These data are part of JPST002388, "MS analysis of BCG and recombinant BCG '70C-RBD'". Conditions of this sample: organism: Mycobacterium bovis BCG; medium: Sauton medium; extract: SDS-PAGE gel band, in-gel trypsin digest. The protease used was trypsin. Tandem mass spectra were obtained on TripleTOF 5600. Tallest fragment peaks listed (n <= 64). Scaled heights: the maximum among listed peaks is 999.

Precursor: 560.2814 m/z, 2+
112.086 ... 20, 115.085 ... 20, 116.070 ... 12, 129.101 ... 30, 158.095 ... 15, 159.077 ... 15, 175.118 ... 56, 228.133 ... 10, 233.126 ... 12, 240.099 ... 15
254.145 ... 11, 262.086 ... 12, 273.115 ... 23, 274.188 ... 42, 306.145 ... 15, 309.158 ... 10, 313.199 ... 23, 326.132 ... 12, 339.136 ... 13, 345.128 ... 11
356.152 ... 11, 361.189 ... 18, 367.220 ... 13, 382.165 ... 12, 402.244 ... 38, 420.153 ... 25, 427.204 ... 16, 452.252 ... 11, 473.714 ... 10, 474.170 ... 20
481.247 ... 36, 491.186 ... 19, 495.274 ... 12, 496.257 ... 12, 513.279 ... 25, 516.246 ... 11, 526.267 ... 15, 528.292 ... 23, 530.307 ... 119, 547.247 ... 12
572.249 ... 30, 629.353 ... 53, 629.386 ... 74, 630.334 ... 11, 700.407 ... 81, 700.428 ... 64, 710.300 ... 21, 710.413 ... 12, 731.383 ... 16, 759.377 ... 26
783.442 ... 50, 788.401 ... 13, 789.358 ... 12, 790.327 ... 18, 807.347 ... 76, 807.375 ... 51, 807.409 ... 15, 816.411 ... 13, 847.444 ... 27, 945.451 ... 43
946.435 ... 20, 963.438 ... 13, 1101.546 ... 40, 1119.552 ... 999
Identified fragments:
mz,ion
112.086,imm R-NH3
129.101,a2
158.095,y1-NH3
175.118,y1
313.199,b3
361.189,y3
473.714,y8-NH3++
547.247,y5
630.334,b6
710.300,y6
731.383,a7
759.377,b7
788.401,a8
789.358,y7-H2O
790.327,y7-NH3
807.375,y7
816.411,b8
945.451,b9
946.435,y8-NH3
1119.552,precursor
Peptide call: GVRPYGEGER
Certainty: 90%
Modifications: none
Chemical formula: C47H74N16O16
Share of listed intensity explained: 55%
Backbone bonds with an ion: 7 of 9
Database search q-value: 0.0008
Measured neutral mass: 1118.548 Da
Residues the ladder does not order: G1-R3